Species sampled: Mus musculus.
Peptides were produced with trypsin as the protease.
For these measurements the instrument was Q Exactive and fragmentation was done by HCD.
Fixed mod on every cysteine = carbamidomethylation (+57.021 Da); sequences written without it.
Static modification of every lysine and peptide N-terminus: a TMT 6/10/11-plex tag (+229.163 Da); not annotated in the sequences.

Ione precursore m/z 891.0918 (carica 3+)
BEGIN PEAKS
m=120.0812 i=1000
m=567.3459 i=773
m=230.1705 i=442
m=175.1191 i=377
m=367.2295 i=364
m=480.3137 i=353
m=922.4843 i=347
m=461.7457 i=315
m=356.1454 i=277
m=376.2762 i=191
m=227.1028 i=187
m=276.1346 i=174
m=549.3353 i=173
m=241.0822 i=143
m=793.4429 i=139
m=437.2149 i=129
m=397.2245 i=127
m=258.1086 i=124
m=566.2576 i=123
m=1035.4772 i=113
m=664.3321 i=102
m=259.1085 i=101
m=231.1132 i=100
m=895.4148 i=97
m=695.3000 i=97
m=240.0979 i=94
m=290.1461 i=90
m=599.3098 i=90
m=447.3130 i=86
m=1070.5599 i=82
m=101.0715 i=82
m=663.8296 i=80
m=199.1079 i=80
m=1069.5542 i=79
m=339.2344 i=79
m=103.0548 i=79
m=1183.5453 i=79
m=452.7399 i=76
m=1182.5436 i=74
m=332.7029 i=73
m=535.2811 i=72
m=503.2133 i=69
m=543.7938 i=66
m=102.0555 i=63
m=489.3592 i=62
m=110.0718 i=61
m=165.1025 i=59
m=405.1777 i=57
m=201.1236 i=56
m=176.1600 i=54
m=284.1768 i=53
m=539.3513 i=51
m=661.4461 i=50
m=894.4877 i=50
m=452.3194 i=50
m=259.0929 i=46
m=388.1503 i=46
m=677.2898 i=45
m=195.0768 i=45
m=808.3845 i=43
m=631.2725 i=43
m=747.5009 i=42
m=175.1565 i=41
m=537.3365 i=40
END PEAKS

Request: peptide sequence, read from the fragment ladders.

Since the precursor at m/z 891.0918 has charge 3+, its neutral mass is 2670.254 Da.

y series, reading in from the C-terminus, initial value water plus a proton (19.018):
y1 175.1191: +156.1013 = R
y2 290.1461: +115.0270 = D
y3 437.2149: +147.0688 = F
y4 566.2576: +129.0427 = E
y5 695.3000: +129.0424 = E
y6 808.3845: +113.0845 = L/I
y7 895.4148: +87.0303 = S
Step from the final y ion to the whole peptide (MH+): 1775.85 = unidentified residues

Starting from a proton (1.007), the b series reads from the N-terminus:
b1 367.2295: +366.2222 = H with the terminal +229.16
b2 480.3137: +113.0842 = L/I
b3 567.3459: +87.0322 = S
b5 793.4429: +226.0970 = possibly E + P (order not shown)
b6 922.4843: +129.0414 = E
b7 1069.5542: +147.0699 = F

From b 1069.5542, y 895.4148 and the neutral mass: 707.30 = unidentified residues

The steps fix HLS<226.0970>EF<707.30>SLEEFDR, where a mass stands for residues that they leave open. Each L may be isoleucine.

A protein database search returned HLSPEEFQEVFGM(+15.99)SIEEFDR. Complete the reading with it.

Gap 226.0970 -> PE (226.095)
Gap 707.30 -> QEVFGM(+15.99) (707.295)
Peptide mass: 2670.247 Da (calculated).

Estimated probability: 99%
Fragment assignments:
* 101.07 = Q immonium
* 102.06 = E immonium
* 110.07 = H immonium
* 120.08 = F immonium
* 175.12 = y1
* 199.11 = int PE-CO
* 201.12 = int LS
* 227.10 = int PE
* 230.17 = whole tag
* 240.10 = int QE-H2O
* 241.08 = int EE-H2O
* 258.11 = int QE
* 259.09 = int EE
* 276.13 = int FQ
* 284.18 = b3 2+
* 290.15 = y2
* 332.70 = b4 2+
* 339.23 = a1
* 356.15 = int PEE
* 367.23 = b1
* 397.22 = b5 2+
* 405.18 = int EFQ
* 437.21 = y3
* 452.32 = a2
* 452.74 = b6-H2O 2+
* 461.75 = b6 2+
* 480.31 = b2
* 503.21 = int PEEF
* 535.28 = b7 2+
* 539.35 = a3
* 549.34 = b3-H2O
* 566.26 = y4
* 567.35 = b3
* 599.31 = b8 2+
* 631.27 = int PEEFQ
* 663.83 = b9 2+
* 664.33 = b9 2+ isotope
* 677.29 = y5-H2O
* 695.30 = y5
* 793.44 = b5
* 808.38 = y6
* 894.49 = a6
* 895.41 = y7
* 922.48 = b6
* 1035.48 = y9-CH4SO
* 1069.55 = b7
* 1070.56 = b7 isotope
* 1182.54 = y10-CH4SO
* 1183.55 = y10-CH4SO isotope